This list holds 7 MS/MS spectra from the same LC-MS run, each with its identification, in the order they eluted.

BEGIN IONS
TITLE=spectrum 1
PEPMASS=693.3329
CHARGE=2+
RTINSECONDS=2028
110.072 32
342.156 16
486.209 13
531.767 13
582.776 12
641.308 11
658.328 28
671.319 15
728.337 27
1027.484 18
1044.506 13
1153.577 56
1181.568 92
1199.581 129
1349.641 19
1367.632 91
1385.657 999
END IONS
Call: RTREDIEGSHW [0.90]
Precursor mass error: +2.1 ppm
Explained intensity: 82%
Precursor neutral mass: 1384.651 Da
Peak labels: y2 at 342.156, y4 at 486.209, y6 at 728.337, b5 at 658.328, b9 at 1044.506, b10 at 1181.568, b9-NH3 at 1027.484, b10-NH3++ at 582.776, a10 at 1153.577, p at 1385.657, immonium H at 110.072

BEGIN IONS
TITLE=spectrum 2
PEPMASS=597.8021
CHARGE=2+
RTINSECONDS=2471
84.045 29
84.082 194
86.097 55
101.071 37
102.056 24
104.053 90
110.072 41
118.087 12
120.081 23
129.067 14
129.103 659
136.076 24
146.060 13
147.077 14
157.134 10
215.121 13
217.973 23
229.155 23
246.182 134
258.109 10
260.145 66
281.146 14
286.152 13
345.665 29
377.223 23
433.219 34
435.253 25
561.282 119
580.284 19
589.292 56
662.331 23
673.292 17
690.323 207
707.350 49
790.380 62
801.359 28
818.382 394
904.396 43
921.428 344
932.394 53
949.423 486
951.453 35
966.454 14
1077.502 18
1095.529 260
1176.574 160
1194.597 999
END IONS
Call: REFQEQMKV [0.99]
Precursor mass error: +2.8 ppm
Explained intensity: 68%
Precursor neutral mass: 1193.590 Da
Peak labels: y1 at 118.087, y2 at 246.182, y3 at 377.223, b2 at 286.152, b3 at 433.219, b4 at 561.282, b4++ at 281.146, b5 at 690.323, b5++ at 345.665, b6 at 818.382, b7 at 949.423, y2-NH3 at 229.155, b5-NH3 at 673.292, b6-NH3 at 801.359, b7-NH3 at 932.394, a5 at 662.331, a7 at 921.428, p-NH3++ at 589.292, p at 1194.597, immonium E-H2O at 84.045, immonium K-NH3 at 84.082, immonium Q at 101.071, immonium E at 102.056, immonium M at 104.053, immonium F at 120.081

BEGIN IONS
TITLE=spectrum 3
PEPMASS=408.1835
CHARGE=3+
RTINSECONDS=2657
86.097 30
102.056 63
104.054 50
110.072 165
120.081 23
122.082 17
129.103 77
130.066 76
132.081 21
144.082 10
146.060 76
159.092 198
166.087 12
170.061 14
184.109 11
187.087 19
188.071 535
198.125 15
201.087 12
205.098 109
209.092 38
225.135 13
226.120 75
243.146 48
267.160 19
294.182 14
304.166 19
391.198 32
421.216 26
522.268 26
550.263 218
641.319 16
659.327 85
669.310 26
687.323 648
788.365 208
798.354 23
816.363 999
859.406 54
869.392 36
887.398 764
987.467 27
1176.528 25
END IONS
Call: RTYEHEAMW [0.99]
Precursor mass error: +4.1 ppm
Explained intensity: 75%
Precursor neutral mass: 1221.529 Da
Peak labels: y1 at 205.098, b3 at 421.216, b4 at 550.263, b5 at 687.323, b6 at 816.363, b7 at 887.398, y1-H2O at 187.087, b5-H2O at 669.310, b6-H2O at 798.354, b7-H2O at 869.392, a4 at 522.268, a5 at 659.327, a6 at 788.365, a7 at 859.406, int(EA) at 201.087, immonium E at 102.056, immonium M at 104.054, immonium H at 110.072, immonium W at 159.092

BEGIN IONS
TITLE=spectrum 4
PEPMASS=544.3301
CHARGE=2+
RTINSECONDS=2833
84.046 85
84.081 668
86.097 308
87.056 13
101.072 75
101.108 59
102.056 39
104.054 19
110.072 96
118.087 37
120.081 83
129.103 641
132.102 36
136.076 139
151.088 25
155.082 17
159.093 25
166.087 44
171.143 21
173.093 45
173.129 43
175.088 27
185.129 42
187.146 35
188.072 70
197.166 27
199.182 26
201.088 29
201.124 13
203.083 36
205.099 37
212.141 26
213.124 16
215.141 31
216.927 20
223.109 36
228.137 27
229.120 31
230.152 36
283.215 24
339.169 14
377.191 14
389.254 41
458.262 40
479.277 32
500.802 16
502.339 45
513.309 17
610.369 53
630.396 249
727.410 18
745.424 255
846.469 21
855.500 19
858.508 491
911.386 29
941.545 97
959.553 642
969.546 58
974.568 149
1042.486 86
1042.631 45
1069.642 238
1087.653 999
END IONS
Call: KTLDQIRTI [0.99]
Precursor mass error: +5.5 ppm
Explained intensity: 62%
Precursor neutral mass: 1086.646 Da
Peak labels: y1 at 132.102, y3 at 389.254, y4 at 502.339, y5 at 630.396, y6 at 745.424, y7 at 858.508, y8 at 959.553, b2 at 230.152, b4 at 458.262, b7 at 855.500, y2-H2O at 215.141, y6-H2O at 727.410, y8-H2O at 941.545, b2-H2O at 212.141, b2-NH3 at 213.124, a1 at 101.108, p at 1087.653, immonium Q-NH3 at 84.046, immonium K-NH3 at 84.081, immonium L/I at 86.097, immonium Q at 101.072

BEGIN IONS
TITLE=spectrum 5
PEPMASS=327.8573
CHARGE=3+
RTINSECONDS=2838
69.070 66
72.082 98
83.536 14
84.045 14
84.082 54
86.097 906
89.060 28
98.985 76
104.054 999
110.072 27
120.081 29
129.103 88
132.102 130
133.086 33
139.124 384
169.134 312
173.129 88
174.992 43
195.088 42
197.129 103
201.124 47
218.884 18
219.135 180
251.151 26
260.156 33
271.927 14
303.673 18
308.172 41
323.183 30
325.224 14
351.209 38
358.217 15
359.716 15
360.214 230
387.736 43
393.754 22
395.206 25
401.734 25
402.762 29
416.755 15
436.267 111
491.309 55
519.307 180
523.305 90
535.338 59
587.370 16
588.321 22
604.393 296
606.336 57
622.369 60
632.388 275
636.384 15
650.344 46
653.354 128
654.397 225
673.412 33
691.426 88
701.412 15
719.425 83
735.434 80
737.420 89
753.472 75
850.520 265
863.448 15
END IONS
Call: MPVKGHISI [0.99]
Precursor mass error: +2.4 ppm
Explained intensity: 62%
Precursor neutral mass: 980.550 Da
Peak labels: y1 at 132.102, y2 at 219.135, y6 at 654.397, y7 at 753.472, y8 at 850.520, b6 at 650.344, y2-H2O at 201.124, y6-H2O at 636.384, y8-H2O++ at 416.755, int(PV-CO) at 169.134, int(GH) at 195.088, int(PV) at 197.129, int(HI) at 251.151, int(GHI) at 308.172, int(KGH) at 323.183, int(PVK) at 325.224, int(GHIS) at 395.206, int(KGHI) at 436.267, int(PVKGH) at 519.307, int(PVKGHI) at 632.388, immonium V at 72.082, immonium K-NH3 at 84.082, immonium L/I at 86.097, immonium M at 104.054, immonium H at 110.072

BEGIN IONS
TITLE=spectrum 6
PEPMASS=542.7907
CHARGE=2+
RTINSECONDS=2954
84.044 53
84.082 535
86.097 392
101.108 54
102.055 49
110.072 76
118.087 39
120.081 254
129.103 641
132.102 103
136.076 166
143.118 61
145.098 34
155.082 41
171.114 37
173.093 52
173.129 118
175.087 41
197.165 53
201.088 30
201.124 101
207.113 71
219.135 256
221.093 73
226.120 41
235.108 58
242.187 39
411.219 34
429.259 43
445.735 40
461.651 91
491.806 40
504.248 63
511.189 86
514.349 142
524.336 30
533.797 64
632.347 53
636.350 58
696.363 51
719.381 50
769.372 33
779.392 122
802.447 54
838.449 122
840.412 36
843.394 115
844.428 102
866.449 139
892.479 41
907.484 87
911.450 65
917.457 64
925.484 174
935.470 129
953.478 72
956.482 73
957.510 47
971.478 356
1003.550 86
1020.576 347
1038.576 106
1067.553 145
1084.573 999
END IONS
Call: KLM[+15.9949]DKSFSI [0.99]
Precursor mass error: +3.1 ppm
Explained intensity: 51%
Precursor neutral mass: 1083.567 Da
Peak labels: y1 at 132.102, y2 at 219.135, y6 at 696.363, y7 at 843.394, y8 at 956.482, b2 at 242.187, b4 at 504.248, b5 at 632.347, b6 at 719.381, b7 at 866.449, b8 at 953.478, y2-H2O at 201.124, y7-CH4SO at 779.392, y8-CH4SO at 892.479, b7-CH4SO at 802.447, b8-H2O at 935.470, a1 at 101.108, a7 at 838.449, a8 at 925.484, p at 1084.573, immonium K-NH3 at 84.082, immonium L/I at 86.097, immonium F at 120.081

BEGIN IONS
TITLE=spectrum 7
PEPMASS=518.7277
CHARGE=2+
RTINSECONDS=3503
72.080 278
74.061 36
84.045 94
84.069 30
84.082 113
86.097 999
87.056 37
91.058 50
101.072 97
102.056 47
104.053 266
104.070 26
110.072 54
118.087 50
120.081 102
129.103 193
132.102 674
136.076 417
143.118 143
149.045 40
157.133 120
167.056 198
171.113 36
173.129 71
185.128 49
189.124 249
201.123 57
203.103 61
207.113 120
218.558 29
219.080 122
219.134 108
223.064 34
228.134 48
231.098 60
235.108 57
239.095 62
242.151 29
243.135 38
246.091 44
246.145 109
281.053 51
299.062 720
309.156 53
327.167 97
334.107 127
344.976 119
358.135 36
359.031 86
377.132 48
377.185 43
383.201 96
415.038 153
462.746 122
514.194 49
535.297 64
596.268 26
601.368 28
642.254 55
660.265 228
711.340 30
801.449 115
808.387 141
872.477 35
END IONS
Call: M[+15.9949]ADPTQMGGL [0.99]
Precursor mass error: +4.2 ppm
Explained intensity: 43%
Precursor neutral mass: 1035.441 Da
Peak labels: y1 at 132.102, y2 at 189.124, y3 at 246.145, y4 at 377.185, b2 at 219.080, b3 at 334.107, b6 at 660.265, y2-H2O at 171.113, y3-H2O at 228.134, b5-H2O at 514.194, b6-CH4SO at 596.268, b6-H2O at 642.254, int(MGG) at 246.091, int(PTQ-H2O) at 309.156, int(PTQ) at 327.167, immonium T at 74.061, immonium Q-NH3 at 84.045, immonium L/I at 86.097, immonium Q at 101.072, immonium M at 104.053

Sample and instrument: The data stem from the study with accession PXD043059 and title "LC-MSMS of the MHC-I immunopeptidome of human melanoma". Organism(s): Homo sapiens. Sample details: extract: MHC class I immunoprecipitated peptides. These peptides were analyzed without prior protease digestion. The experiment used orbitrap as its mass spectrometer.